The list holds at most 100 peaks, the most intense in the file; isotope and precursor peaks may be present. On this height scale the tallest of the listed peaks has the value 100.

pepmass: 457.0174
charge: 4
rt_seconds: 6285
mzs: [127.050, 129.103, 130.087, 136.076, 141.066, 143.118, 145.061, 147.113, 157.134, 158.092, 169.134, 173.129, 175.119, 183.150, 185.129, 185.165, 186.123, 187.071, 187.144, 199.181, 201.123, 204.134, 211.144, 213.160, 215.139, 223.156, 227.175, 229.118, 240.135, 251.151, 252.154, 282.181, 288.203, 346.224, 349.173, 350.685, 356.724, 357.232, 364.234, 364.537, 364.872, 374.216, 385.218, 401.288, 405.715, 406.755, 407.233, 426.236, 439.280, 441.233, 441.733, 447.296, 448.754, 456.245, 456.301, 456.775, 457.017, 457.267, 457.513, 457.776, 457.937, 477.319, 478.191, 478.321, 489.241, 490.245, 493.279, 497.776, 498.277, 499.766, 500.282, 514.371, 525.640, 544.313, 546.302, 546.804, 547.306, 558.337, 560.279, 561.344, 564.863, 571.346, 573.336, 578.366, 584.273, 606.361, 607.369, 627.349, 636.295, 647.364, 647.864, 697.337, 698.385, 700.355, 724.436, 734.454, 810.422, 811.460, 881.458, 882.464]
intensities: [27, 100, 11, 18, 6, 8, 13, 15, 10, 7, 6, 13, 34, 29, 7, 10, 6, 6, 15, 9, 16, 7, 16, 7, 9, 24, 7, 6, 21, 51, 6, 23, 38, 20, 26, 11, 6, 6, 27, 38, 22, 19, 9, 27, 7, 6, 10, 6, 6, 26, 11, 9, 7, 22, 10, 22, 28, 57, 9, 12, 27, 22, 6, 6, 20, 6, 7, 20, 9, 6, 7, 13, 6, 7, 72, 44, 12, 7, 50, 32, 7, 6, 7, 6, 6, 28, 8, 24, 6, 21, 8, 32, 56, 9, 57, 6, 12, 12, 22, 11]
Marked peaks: 158.09: y1-NH3, 175.12: y1, 223.16: a2, 251.15: b2, 252.15: b2 iso1, 282.18: internal-PIA, 346.22: b3-H2O, 349.17: y6++, 364.23: b3, 364.54: y10+++, 364.87: y10+++ iso1, 374.22: y3, 405.72: y7++, 407.23: y11+++, 441.23: y8++, 441.73: y8++ iso1, 457.02: parent++++, 457.27: parent++++ iso1, 477.32: b4, 478.32: b4 iso1, 489.24: y4, 490.25: y4 iso1, 497.78: y9++, 498.28: y9++ iso1, 525.64: y14+++, 546.30: y10++, 546.80: y10++ iso1, 547.31: y10++ iso2, 560.28: y5, 564.86: b10++, 578.37: a5, 606.36: b5, 607.37: b5 iso1, 697.34: y6, 734.45: b6, 810.42: y7, 881.46: y8, 882.46: y8 iso1
Rank 1: HLLLEKPIALHADQAR
How sure: very high
Mods: none | Chemical formula: C82H137N25O22 | Precursor mass error: +1.9 ppm | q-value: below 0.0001 | Neutral mass: 1824.040 Da

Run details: Conditions of this sample: organism: Synechococcus; treatment: cyanophage infection. Enzyme used for proteolysis: trypsin. Instrument used: Q Exactive. Fragmentation used: HCD.